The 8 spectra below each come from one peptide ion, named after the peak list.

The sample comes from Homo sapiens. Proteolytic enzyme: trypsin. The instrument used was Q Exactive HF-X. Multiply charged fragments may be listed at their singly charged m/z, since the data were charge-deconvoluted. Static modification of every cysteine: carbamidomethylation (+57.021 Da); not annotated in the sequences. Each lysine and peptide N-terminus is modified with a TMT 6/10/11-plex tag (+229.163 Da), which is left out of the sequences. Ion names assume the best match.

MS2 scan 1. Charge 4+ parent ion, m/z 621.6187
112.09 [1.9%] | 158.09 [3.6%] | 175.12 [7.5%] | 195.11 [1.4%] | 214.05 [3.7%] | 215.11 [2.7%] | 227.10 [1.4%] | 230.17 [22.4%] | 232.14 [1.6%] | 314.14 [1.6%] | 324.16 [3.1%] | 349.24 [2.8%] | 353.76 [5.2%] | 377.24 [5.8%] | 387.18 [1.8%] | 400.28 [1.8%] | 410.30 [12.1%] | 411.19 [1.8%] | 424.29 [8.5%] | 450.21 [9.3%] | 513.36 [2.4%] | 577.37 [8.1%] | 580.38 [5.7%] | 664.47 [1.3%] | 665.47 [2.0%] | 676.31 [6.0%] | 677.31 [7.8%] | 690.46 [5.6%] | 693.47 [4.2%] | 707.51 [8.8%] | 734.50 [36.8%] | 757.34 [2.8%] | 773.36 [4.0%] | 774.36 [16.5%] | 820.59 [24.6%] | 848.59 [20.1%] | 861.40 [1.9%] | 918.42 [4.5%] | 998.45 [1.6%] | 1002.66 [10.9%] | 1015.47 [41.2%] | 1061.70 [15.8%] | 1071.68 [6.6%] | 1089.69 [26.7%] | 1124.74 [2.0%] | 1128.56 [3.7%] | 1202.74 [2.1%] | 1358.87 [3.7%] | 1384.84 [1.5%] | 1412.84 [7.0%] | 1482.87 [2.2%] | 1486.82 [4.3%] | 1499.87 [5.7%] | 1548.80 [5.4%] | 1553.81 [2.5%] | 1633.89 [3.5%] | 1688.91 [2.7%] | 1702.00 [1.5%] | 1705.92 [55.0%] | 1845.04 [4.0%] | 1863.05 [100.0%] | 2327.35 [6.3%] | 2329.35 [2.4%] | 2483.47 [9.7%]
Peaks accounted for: 175.12 [y1+] | 232.14 [y2+] | 1358.87 [y9+] | 1702.00 [y12+] | 400.28 [b2+] | 513.36 [b3+] | 158.09 [y1-NH3+] | 215.11 [y2-NH3+] | 2483.47 [p+] | 112.09 [R-NH3 immonium] | 230.17 [tag ion]
Top hit: LGLPGDEVDNKVKGAAGR [fairly high]

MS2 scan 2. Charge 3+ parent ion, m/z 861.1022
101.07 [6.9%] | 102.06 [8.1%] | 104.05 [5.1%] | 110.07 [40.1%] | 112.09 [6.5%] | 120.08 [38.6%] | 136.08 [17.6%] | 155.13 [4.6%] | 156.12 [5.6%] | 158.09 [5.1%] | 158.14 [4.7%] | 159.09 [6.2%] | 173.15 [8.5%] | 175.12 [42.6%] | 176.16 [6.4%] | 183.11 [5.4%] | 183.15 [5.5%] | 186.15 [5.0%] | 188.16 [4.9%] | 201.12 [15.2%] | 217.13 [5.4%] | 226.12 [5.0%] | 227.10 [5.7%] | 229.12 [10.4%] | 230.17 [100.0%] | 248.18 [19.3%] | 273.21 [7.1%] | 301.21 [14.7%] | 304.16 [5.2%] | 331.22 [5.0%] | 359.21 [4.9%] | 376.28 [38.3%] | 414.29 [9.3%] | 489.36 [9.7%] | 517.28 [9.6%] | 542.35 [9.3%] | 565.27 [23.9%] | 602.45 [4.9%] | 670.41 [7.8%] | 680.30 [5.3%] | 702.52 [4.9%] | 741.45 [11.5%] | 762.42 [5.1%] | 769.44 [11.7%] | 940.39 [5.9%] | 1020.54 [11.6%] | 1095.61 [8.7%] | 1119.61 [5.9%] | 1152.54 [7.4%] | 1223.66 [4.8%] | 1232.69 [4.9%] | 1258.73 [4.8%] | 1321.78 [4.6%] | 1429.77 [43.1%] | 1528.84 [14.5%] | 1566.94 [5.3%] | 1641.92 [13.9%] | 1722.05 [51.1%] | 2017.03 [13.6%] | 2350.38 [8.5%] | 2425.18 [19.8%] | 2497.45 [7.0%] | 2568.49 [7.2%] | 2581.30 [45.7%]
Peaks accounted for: 175.12 [y1+] | 304.16 [y2+] | 565.27 [y4+] | 680.30 [y5+] | 940.39 [y7+] | 1152.54 [y9+] | 359.21 [b1+] | 517.28 [b3+] | 1429.77 [b11+] | 1528.84 [b12+] | 1641.92 [b13+] | 2017.03 [b16+] | 158.09 [y1-NH3+] | 769.44 [b5-NH3+] | 331.22 [a1+] | 2581.30 [p+] | 102.06 [E immonium] | 104.05 [M immonium] | 112.09 [R-NH3 immonium] | 120.08 [F immonium] | 230.17 [tag ion]
Top hit: ESAIRPFINGDVIMEDFNER [fairly high]

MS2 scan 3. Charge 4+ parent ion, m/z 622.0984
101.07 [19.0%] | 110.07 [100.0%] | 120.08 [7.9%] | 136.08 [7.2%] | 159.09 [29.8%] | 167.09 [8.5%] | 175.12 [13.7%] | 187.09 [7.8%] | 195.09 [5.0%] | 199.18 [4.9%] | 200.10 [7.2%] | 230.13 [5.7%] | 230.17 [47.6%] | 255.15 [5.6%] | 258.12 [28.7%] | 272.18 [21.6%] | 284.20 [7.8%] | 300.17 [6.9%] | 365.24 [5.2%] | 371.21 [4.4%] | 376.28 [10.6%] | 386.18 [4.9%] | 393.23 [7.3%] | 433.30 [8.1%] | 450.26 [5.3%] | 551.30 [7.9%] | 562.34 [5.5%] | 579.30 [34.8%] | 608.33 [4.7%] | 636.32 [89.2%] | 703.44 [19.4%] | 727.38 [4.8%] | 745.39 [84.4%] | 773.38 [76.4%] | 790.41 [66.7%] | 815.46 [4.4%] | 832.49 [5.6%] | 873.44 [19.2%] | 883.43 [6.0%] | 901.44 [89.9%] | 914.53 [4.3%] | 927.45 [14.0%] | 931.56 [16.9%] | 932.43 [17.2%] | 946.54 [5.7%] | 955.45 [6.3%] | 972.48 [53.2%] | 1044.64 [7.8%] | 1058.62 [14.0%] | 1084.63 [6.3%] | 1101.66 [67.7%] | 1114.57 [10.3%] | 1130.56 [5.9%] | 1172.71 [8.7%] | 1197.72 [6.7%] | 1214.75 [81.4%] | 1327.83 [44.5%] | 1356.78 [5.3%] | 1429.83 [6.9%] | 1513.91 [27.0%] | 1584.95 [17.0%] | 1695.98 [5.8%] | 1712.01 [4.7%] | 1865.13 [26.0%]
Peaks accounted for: 175.12 [y1+] | 703.44 [y4+] | 832.49 [y5+] | 931.56 [y6+] | 1044.64 [y7+] | 1101.66 [y8+] | 1214.75 [y9+] | 1327.83 [y10+] | 1513.91 [y11+] | 1584.95 [y12+] | 393.23 [b1+] | 450.26 [b2+] | 579.30 [b3+] | 636.32 [b4+] | 773.38 [b5+] | 901.44 [b6+] | 972.48 [b7+] | 815.46 [y5-NH3+] | 914.53 [y6-NH3+] | 1084.63 [y8-NH3+] | 1197.72 [y9-NH3+] | 1695.98 [y13-NH3+] | 883.43 [b6-H2O+] | 955.45 [b7-NH3+] | 365.24 [a1+] | 551.30 [a3+] | 608.33 [a4+] | 745.39 [a5+] | 873.44 [a6+] | 167.09 [int. GH-CO] | 195.09 [int. GH] | 200.10 [int. QA] | 230.13 [int. AW-CO] | 258.12 [int. AW] | 272.18 [int. WI-CO] | 284.20 [int. IIG] | 300.17 [int. WI] | 371.21 [int. AWI] | 386.18 [int. QAW] | 101.07 [Q immonium] | 110.07 [H immonium] | 136.08 [Y immonium] | 159.09 [W immonium] | 230.17 [tag ion]
Top hit: YGEGHQAWIIGIVEKGNR [high]

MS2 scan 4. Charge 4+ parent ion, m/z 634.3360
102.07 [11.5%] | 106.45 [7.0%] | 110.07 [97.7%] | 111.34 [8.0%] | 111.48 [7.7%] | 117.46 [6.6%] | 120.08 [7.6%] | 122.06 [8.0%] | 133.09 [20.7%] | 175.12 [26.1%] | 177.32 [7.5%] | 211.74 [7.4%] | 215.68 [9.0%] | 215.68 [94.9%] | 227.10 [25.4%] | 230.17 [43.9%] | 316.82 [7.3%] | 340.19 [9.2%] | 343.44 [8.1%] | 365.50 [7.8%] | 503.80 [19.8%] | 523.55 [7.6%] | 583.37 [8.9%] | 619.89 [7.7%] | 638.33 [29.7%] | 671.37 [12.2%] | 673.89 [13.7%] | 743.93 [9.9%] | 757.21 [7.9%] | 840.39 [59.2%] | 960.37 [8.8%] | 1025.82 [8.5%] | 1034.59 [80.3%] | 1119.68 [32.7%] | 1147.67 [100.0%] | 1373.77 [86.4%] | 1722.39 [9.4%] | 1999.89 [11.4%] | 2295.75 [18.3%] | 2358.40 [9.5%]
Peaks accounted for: 175.12 [y1+] | 638.33 [y5+] | 840.39 [y7+] | 1034.59 [b6+] | 1147.67 [b7+] | 1373.77 [b9+] | 743.93 [b10++] | 1119.68 [a7+] | 227.10 [int. PE] | 340.19 [int. IPE] | 110.07 [H immonium] | 230.17 [tag ion]
Top hit: SKEGSSIPELAHSDAYQTR [fairly high]

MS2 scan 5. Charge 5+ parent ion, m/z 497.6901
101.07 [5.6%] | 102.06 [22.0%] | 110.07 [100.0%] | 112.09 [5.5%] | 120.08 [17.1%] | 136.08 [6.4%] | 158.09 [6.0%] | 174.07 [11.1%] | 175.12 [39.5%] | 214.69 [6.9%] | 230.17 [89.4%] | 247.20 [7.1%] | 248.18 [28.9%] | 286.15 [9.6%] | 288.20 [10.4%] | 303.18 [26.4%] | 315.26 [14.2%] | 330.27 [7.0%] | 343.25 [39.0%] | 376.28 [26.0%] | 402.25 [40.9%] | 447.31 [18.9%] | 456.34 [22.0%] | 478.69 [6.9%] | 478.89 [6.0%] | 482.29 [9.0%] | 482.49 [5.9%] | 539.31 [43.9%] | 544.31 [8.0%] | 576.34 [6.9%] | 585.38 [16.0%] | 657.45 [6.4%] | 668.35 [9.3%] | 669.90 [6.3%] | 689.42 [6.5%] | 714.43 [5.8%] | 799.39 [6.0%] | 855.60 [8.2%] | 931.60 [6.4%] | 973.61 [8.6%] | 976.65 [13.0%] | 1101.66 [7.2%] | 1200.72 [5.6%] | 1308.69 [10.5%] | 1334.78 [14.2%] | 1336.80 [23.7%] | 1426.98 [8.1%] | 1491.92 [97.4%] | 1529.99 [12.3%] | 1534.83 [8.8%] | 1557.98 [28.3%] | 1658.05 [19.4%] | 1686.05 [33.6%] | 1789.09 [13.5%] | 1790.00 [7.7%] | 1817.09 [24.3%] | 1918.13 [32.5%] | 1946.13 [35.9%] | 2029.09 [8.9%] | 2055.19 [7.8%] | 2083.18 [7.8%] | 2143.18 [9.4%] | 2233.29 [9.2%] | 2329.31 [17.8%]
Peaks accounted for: 175.12 [y1+] | 303.18 [y2+] | 402.25 [y3+] | 539.31 [y4+] | 668.35 [y5+] | 799.39 [y6+] | 2029.09 [y12+] | 343.25 [b1+] | 456.34 [b2+] | 585.38 [b3+] | 714.43 [b4+] | 1200.72 [b6+] | 1557.98 [b7+] | 1686.05 [b8+] | 1817.09 [b9+] | 1946.13 [b10+] | 2083.18 [b11+] | 158.09 [y1-NH3+] | 286.15 [y2-NH3+] | 315.26 [a1+] | 1529.99 [a7+] | 1658.05 [a8+] | 1789.09 [a9+] | 1918.13 [a10+] | 2055.19 [a11+] | 973.61 [int. EEKK] | 101.07 [Q immonium] | 102.06 [E immonium] | 110.07 [H immonium] | 112.09 [R-NH3 immonium] | 230.17 [tag ion]
Top hit: LLEEEKKQMEHVQR [high]

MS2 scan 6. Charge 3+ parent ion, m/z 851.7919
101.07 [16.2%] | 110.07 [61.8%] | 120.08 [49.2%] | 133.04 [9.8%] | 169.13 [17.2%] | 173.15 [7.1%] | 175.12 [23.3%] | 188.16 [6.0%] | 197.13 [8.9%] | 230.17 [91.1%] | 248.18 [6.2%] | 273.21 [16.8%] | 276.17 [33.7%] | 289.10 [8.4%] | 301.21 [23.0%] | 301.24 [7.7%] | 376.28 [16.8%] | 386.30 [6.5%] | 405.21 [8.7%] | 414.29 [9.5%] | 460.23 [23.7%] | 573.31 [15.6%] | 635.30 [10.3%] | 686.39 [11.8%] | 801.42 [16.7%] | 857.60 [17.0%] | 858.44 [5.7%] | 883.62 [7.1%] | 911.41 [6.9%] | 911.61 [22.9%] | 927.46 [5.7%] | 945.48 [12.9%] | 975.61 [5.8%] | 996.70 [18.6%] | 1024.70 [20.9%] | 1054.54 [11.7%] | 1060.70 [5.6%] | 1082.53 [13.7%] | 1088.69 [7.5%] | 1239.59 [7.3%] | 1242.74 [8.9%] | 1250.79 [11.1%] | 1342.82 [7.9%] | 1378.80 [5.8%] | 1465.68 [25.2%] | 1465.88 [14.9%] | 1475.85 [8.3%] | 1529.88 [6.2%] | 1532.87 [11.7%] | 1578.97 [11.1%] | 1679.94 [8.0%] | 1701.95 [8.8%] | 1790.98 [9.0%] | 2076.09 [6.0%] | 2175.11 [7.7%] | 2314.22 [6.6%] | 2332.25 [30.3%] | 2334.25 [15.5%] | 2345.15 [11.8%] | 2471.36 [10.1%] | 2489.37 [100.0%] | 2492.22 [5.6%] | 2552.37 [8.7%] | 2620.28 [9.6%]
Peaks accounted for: 175.12 [y1+] | 276.17 [y2+] | 405.21 [y3+] | 635.30 [y5+] | 911.41 [y7+] | 1239.59 [y10+] | 1465.68 [y12+] | 301.21 [b1+] | 414.29 [b2+] | 975.61 [b5+] | 1088.69 [b6+] | 1529.88 [b10+] | 2076.09 [y16-CH4SO+] | 911.61 [b5-CH4SO+] | 1024.70 [b6-CH4SO+] | 1250.79 [b8-CH4SO+] | 1465.88 [b10-CH4SO+] | 1578.97 [b11-CH4SO+] | 273.21 [a1+] | 386.30 [a2+] | 1060.70 [a6+] | 120.08 [F immonium] | 230.17 [tag ion]
Top hit: ALGM(ox)KLPETNLFETEETR [high]

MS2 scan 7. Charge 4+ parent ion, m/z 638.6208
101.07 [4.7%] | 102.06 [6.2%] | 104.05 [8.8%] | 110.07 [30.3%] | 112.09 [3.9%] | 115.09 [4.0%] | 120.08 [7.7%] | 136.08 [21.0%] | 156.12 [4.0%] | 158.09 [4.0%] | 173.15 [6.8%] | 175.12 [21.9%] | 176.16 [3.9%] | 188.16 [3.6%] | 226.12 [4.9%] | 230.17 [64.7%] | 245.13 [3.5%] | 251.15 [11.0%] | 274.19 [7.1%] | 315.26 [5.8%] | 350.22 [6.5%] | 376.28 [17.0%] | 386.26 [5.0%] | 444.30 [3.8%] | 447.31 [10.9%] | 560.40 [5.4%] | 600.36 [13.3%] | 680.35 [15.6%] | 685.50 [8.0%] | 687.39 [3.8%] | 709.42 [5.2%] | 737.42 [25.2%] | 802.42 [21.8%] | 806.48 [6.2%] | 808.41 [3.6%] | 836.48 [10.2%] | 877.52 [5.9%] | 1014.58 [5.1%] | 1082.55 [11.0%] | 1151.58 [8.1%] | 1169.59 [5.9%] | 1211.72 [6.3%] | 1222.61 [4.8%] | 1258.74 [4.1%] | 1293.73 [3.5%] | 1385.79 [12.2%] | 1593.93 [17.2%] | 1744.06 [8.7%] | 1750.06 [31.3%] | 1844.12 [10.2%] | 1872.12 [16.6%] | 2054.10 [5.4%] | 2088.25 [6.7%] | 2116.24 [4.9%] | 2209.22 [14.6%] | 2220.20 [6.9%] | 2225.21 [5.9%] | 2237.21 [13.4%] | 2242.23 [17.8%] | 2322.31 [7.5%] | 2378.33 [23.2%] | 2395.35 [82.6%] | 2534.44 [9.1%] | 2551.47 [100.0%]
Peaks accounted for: 175.12 [y1+] | 680.35 [y5+] | 808.41 [y6+] | 1293.73 [y8+] | 1750.06 [y10+] | 2209.22 [y14+] | 444.30 [b2+] | 687.39 [b4+] | 802.42 [b5+] | 1258.74 [b7+] | 1744.06 [b9+] | 1872.12 [b10+] | 2116.24 [b12+] | 158.09 [y1-NH3+] | 315.26 [a1+] | 1844.12 [a10+] | 2088.25 [a12+] | 2551.47 [p+] | 101.07 [Q immonium] | 102.06 [E immonium] | 112.09 [R-NH3 immonium] | 120.08 [F immonium] | 230.17 [tag ion]
Top hit: LTNEDVKQKQPFFNR [high]

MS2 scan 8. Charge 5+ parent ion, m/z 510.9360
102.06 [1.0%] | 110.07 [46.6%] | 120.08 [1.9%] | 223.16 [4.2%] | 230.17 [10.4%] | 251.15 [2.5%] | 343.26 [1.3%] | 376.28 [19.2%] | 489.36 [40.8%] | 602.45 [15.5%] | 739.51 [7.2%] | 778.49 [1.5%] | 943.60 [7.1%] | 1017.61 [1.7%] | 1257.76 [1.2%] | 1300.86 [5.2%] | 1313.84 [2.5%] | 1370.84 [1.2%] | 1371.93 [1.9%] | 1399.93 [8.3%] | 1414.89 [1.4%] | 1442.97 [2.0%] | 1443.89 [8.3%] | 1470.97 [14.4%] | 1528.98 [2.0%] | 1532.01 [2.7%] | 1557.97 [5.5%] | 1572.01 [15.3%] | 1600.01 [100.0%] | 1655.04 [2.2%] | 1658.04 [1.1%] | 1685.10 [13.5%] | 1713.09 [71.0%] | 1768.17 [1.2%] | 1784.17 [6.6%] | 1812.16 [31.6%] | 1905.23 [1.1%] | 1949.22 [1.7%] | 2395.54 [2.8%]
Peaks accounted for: 376.28 [y1+] | 489.36 [y2+] | 602.45 [y3+] | 739.51 [y4+] | 343.26 [b1+] | 943.60 [b5+] | 1300.86 [b6+] | 1399.93 [b7+] | 1470.97 [b8+] | 1600.01 [b9+] | 1713.09 [b10+] | 1812.16 [b11+] | 1949.22 [b12+] | 1371.93 [a7+] | 1442.97 [a8+] | 1572.01 [a9+] | 1685.10 [a10+] | 1784.17 [a11+] | 223.16 [int. HI-CO] | 251.15 [int. HI] | 102.06 [E immonium] | 110.07 [H immonium] | 230.17 [tag ion]
Top hit: LKGADKVAELVHILK [high]